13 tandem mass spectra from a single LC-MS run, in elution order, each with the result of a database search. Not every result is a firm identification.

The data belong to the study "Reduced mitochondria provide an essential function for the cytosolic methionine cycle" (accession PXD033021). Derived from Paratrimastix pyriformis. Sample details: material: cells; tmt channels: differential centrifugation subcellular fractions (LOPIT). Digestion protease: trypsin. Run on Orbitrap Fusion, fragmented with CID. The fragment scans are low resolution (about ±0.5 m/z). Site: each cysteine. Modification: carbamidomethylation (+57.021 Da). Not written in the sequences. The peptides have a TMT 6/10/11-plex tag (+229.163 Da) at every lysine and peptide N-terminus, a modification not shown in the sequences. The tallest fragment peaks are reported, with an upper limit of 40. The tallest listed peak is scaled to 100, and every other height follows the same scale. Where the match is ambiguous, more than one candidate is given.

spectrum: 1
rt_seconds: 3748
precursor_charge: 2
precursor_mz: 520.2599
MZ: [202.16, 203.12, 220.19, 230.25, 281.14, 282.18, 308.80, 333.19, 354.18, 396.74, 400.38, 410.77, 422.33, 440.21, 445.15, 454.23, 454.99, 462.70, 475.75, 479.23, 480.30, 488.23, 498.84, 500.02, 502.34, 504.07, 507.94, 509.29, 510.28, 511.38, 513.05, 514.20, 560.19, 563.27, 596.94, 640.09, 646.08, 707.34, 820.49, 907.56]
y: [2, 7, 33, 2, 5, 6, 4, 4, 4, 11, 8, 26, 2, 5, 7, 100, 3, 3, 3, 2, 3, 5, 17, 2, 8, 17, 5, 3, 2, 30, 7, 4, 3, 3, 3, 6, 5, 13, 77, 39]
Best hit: AVCM(+15.99)ISN - high
PTMs: oxidation on M4; From protein: Tubulin alpha chain (PAPYR_3322, A0ABQ8UMB2); Residues: 374-380; Cleavage: one end was not made by the enzyme; Order not shown by the fragments: A1-V2
Annotation:
mz,ion
820.49,b5
907.56,b6
220.19,y2
511.38,p-H2O++
707.34,b4
400.38,b2
203.12,y2-NH3
333.19,y3
480.30,y4
202.16,y2-H2O

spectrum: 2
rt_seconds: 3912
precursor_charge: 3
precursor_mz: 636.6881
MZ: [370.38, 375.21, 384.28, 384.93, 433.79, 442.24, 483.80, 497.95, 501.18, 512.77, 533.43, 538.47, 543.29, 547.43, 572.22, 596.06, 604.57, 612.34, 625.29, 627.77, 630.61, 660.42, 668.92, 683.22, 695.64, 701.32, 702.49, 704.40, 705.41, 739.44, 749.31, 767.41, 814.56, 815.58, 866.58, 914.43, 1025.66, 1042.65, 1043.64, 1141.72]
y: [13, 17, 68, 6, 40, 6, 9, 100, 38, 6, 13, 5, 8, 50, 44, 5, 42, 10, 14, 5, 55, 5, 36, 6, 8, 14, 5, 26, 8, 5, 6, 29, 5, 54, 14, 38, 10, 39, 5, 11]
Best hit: LTVSHVQVNQ(+0.98)APTQR - fairly high
PTMs: deamidation on Q10; From protein: 60S ribosomal protein L17 (PAPYR_9560, A0ABQ8UDM6); Residues: 118-132; Order not shown by the fragments: L1-V3, S4-H5, P12-R15
Annotation:
mz,ion
497.95,b7++
384.28,b5++
815.58,y7
547.43,b8++
572.22,y5
604.57,b9++
433.79,b6++
1042.65,y9
501.18,y4
914.43,y8
668.92,b10++
767.41,b5
704.40,b11++
701.32,y6
866.58,b6
1141.72,y10
612.34,b4-H2O
543.29,b3
695.64,b11-H2O++
512.77,y9-H2O++
749.31,b5-H2O
739.44,a5
538.47,b8-H2O++
1043.64,y9 isotope
702.49,y6 isotope

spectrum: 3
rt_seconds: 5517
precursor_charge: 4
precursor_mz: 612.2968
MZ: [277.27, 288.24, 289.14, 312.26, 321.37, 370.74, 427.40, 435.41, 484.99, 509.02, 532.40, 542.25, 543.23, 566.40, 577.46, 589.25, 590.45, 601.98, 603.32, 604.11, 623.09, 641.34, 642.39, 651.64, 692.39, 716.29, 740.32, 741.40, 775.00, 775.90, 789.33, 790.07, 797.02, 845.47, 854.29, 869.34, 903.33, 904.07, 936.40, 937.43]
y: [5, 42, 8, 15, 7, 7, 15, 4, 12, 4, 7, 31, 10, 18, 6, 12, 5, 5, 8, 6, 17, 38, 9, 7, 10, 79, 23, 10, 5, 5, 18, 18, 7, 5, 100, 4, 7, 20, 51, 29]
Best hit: VMQQHN(+0.98)YIGEFEVVDDHR - low; else VMQ(+0.98)QHNYIGEFEVVDDHR - very low; else VMQQ(+0.98)HNYIGEFEVVDDHR - very low
From protein: 40S ribosomal protein S15a (PAPYR_7489, A0ABQ8UJZ8); Residues: 40-57
Annotation, assuming the first:
mz,ion
854.29,b12++
716.29,b4 or b10++
641.34,y5
542.25,y4
740.32,y6
566.40,b7++
789.33,b11++
623.09,b8++
312.26,y2
427.40,y3 or b5++
484.99,b6++
543.23,y4 isotope
741.40,y6 isotope
642.39,y5 isotope
651.64,b9++
370.74,y6++
903.33,b13++
321.37,y5++
601.98,y10++
435.41,y7++
869.34,y7
509.02,y8++

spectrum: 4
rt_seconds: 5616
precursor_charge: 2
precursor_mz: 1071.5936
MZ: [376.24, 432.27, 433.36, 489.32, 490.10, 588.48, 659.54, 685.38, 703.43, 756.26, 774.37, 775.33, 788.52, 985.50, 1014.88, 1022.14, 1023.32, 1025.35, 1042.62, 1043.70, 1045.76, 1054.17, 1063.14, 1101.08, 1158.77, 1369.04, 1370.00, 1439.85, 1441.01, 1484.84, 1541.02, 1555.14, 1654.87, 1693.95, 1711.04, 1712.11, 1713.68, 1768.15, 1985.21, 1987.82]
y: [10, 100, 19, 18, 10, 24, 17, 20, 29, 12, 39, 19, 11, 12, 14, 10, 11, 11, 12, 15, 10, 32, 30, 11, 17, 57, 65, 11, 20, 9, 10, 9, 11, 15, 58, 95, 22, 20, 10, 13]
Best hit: SN(+0.98)GLTAPNGPSQEAVIK - fairly high
PTMs: deamidation on N2; From protein: Narbonolide/10-deoxymethynolide synthase PikA1 (PAPYR_8948, A0ABQ8U9J5); Residues: 3104-3120; Order not shown by the fragments: S1-N2, G3-L4, P7-N8, P10-Q12, V15-I16
Annotation:
mz,ion
432.27,b2
1711.04,y15
1369.04,y11
774.37,b6
703.43,b5
588.48,y3
685.38,b5-H2O
775.33,b6 isotope
433.36,b2 isotope
489.32,b3 or y2
659.54,y4
1693.95,y15-NH3
1042.62,b9
985.50,b8
788.52,y5
1439.85,y12
376.24,y1
1541.02,y13

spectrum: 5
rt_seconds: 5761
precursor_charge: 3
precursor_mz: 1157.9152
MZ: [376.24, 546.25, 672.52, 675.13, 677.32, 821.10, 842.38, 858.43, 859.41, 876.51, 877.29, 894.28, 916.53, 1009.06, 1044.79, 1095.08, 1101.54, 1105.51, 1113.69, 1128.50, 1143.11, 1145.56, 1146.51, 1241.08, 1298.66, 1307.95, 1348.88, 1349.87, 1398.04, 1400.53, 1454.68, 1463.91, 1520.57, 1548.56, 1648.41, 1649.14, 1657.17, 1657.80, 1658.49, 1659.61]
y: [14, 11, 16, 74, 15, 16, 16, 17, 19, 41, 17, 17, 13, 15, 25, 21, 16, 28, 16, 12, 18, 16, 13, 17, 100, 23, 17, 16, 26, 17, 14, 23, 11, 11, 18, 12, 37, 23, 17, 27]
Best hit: GEQQGEWTHTAGEFYGDKDAQMGIK selected as M+1 - fairly high
PTMs: only the fixed ones; From protein: Calnexin 1 (PAPYR_8154, A0ABQ8UFE8); Residues: 81-105; Order not shown by the fragments: G1-Q4, G5-E6, W7-T8, G12-E13, Y15-G16, A20-Q21, M22-I24
Annotation:
mz,ion
675.13,y8++
876.51,y6
1398.04,b21++
1044.79,y15++
1463.91,y9
1095.08,y16++
1400.53,y21++
858.43,b6
894.28,b14++
1241.08,b18++
1348.88,y8
821.10,b13++
1145.56,b8
1349.87,y8 isotope
672.52,b4
1009.06,y14++
677.32,y4
376.24,y1
1146.51,b8 isotope
1128.50,b8-NH3
1548.56,b24++

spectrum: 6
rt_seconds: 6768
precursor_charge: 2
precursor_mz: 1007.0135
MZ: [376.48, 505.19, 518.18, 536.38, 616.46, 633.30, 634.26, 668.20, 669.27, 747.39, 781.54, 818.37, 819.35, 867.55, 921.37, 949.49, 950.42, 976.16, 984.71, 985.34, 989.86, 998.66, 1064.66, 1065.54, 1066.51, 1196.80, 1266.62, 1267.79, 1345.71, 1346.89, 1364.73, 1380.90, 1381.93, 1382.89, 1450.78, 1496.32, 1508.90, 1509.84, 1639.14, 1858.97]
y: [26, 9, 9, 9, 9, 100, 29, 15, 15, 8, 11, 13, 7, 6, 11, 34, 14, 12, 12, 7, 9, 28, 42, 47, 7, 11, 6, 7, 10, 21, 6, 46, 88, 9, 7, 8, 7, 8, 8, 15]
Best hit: SSNN(+0.98)NAMPWIYEK - fairly high; else SSNNN(+0.98)AMPWIYEK - very low
PTMs: deamidation on N4; From protein: Aminoacyl-histidine dipeptidase (PAPYR_4967, A0ABQ8UIW2); Residues: 379-391; Order not shown by the fragments: S1-N3, P8-W9
Annotation, assuming the first:
mz,ion
633.30,b4
1380.90,y9
1064.66,y6
949.49,b7
634.26,b4 isotope
376.48,y1
668.20,y3
950.42,b7 isotope
818.37,b6
781.54,y4
1345.71,b10
616.46,b4-NH3
505.19,y2
518.18,b3
747.39,b5
1509.84,b11 isotope
1508.90,b11
819.35,b6 isotope
1266.62,y8

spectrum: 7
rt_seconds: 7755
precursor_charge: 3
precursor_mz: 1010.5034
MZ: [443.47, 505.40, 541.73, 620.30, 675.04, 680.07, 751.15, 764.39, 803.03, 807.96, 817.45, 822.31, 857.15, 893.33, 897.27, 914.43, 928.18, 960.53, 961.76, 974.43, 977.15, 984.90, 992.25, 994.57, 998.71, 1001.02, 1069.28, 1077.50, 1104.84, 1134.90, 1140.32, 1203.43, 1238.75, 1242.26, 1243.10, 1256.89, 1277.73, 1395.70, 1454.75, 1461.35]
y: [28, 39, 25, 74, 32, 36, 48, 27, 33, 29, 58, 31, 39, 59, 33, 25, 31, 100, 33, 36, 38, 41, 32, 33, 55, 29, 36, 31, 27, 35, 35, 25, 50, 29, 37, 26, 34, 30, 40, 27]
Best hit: GYGFIELNDESQQQNAIAAMN(+0.98)EK - fairly high
PTMs: deamidation on N21; From protein: Glycine-rich RNA binding protein (PAPYR_9071, A0ABQ8U990); Residues: 491-513; Order not shown by the fragments: G1-D9, E10-S11, Q12-N15, A16-I17, E22-K23
Annotation:
mz,ion
620.30,y3
893.33,y6
1238.75,b9
751.15,y4
1454.75,b11
505.40,y2
977.15,b15++
1069.28,b17++
1140.32,b19++
822.31,y5
1077.50,y8
1104.84,b18++

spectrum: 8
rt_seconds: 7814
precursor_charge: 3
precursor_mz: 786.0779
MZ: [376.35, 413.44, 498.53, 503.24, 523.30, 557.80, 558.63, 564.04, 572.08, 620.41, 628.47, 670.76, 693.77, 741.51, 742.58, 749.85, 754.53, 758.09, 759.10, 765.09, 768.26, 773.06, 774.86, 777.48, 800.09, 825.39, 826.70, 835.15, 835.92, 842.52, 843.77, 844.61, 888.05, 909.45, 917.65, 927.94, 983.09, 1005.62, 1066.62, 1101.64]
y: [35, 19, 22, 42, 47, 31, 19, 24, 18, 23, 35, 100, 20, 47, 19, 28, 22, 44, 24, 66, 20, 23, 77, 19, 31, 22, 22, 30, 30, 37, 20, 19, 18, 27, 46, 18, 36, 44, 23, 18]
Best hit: TGN(+0.98)GQHIGM(+15.99)IMQTAFFK - medium; else TGN(+0.98)GQHIGMIM(+15.99)QTAFFK - very low; else TGNGQ(+0.98)HIGM(+15.99)IMQTAFFK - very low
Annotation, assuming the first:
mz,ion
741.51,y4
523.30,y2
917.65,b15++
758.09,b12++
503.24,b3
842.52,y5
376.35,y1
628.47,b10++
835.15,y12++
825.39,b6
498.53,b8++
693.77,b11++
843.77,b14++
413.44,b6++
742.58,y4 isotope
927.94,y14++
572.08,b9++
1101.64,y7

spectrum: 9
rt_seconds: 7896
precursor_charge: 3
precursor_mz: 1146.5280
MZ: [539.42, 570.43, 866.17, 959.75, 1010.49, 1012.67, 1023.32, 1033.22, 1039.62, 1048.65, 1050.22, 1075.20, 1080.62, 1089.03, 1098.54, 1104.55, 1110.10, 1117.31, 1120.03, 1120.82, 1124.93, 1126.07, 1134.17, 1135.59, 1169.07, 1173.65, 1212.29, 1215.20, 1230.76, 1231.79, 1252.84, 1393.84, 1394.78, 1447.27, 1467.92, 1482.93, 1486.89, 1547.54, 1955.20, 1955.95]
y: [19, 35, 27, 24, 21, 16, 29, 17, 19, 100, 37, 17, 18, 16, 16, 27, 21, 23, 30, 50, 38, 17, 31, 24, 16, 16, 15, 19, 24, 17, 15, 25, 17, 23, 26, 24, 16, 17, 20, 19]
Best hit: DGHGPAW(+3.99)ANSLFEDNAEYGYGM(+15.99)FLATAQR - very low
Annotation:
mz,ion
1050.22,y18++
570.43,b9++
1023.32,b17++
866.17,b14++
1104.55,b18++
1393.84,y12
1230.76,y11
1010.49,y9
539.42,b3
1231.79,y11 isotope
1394.78,y12 isotope
1547.54,y28++
1486.89,b12
1173.65,y10

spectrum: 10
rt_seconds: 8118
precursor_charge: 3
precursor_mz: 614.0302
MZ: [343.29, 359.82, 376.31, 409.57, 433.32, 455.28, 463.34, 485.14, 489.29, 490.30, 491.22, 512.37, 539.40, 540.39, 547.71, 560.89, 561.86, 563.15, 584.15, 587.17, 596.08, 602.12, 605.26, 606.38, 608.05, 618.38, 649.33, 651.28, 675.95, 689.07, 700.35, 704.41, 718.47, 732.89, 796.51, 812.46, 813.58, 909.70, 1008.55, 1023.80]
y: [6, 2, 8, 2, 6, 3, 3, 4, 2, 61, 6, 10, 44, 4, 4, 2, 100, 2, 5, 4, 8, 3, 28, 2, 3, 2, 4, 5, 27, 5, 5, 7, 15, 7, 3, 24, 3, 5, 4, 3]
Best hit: LPVPCLNVLN(+0.98)GGK - high
PTMs: deamidation on N10; From protein: phosphopyruvate hydratase (PAPYR_1396, A0SNX4); Residues: 144-156; Order not shown by the fragments: P2-V3, P4-C5
Annotation:
mz,ion
561.86,b8++
490.30,y3
539.40,b3
605.26,y4
675.95,b10++
718.47,y5
512.37,b7++
376.31,y1
732.89,b12++
704.41,b11++
491.22,y3 isotope
433.32,y2
343.29,b1
909.70,b6
540.39,b3 isotope
796.51,b5
455.28,b6++
606.38,y4 isotope

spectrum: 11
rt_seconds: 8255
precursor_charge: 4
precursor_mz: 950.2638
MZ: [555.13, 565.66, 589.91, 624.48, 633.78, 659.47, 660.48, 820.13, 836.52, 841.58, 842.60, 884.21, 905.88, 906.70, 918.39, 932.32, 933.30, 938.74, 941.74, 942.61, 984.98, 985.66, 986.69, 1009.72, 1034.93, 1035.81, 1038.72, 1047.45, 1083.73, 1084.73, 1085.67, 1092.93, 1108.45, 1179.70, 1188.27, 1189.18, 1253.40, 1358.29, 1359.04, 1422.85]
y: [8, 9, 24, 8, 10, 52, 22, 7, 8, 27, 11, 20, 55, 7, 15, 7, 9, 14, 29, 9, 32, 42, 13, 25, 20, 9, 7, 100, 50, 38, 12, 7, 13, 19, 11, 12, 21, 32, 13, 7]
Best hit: LAQEGIIEPLECFVSN(+0.98)ELEEHKIPEGK selected as M+1 - medium
Annotation:
mz,ion
905.88,y19+++
659.47,y4
1083.73,b8
1084.73,b8 isotope
984.98,y13++
941.74,y12++
841.58,b6
660.48,y4 isotope
884.21,y11++
1034.93,y14++
1108.45,y15++
1188.27,y16++
842.60,b6 isotope
565.66,y6++
1422.85,b11

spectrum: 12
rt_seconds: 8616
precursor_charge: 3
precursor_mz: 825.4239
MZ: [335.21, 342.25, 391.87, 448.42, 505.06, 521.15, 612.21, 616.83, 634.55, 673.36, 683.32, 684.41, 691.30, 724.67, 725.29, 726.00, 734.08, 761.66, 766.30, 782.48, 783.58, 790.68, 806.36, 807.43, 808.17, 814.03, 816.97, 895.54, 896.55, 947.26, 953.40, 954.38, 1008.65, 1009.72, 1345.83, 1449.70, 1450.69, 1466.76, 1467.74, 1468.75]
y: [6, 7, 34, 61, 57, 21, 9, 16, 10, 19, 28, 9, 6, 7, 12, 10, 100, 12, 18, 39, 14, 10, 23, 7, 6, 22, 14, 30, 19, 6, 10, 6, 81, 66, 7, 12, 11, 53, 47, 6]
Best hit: DPGLAVLIPTSNNFN(+0.98)GLGECR - high
PTMs: deamidation on N15; From protein: HECT E3 ubiquitin ligase (PAPYR_11101, A0ABQ8U8Q8); Residues: 3231-3251; Order not shown by the fragments: D1-A5, P9-N13, G16-L17, G18-E19, C20-R21
Annotation:
mz,ion
734.08,y13++
1008.65,b8
1009.72,b8 isotope
448.42,b7++
505.06,b8++
1466.76,y13
1467.74,y13 isotope
782.48,b6
391.87,b6++
895.54,b7
683.32,b5
806.36,y7
521.15,y4
673.36,y6-H2O
783.58,b6 isotope
761.66,b13++
1449.70,y13-NH3
725.29,y13-NH3++ or y13-H2O++
1450.69,y13-NH3 isotope
790.68,y14++
634.55,y11++ or y5
953.40,y8
684.41,b5 isotope
342.25,b5++
807.43,y7 isotope
691.30,y6
954.38,y8 isotope
335.21,y2

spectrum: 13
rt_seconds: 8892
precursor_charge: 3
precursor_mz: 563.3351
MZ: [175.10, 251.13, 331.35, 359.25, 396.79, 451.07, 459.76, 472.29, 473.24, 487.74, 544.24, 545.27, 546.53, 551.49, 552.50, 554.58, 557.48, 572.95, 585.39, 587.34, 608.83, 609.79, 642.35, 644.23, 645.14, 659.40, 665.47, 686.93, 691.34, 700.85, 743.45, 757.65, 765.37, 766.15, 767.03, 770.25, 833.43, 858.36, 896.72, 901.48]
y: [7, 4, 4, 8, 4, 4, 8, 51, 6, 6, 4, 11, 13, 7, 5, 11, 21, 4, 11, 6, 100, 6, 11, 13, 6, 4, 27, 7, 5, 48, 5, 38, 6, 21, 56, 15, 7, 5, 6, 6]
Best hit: ELLGQPLVDALIR + a sodium ion in place of a proton (+21.982 Da) (site open) - fairly high
From protein: Glutamine synthetase (PAPYR_6825, A0ABQ8UJ02); Residues: 408-420
Annotation:
mz,ion
608.83,y11++ or b9++
472.29,y4 or b2
700.85,b11++
757.65,b12++
665.47,y12++
644.23,b10++
642.35,b4
585.39,b3
459.76,y8++
359.25,b1
175.10,y1
901.48,y8-NH3
691.34,y6-NH3